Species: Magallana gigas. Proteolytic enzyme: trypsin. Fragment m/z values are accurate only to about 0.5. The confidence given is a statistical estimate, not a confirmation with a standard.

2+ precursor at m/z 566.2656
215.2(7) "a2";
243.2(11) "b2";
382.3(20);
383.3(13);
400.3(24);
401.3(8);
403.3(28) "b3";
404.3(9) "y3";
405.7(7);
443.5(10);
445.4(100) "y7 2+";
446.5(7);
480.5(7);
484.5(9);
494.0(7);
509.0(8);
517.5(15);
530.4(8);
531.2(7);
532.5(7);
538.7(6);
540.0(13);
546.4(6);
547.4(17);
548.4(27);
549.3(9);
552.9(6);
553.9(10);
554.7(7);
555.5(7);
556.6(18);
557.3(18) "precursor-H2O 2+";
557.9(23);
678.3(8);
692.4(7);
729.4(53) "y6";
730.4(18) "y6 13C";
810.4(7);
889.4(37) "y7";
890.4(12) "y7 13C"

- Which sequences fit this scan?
  LEC[+57.0215]PDLC[+57.0215]PK - 90%

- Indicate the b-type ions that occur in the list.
  b2 and b3.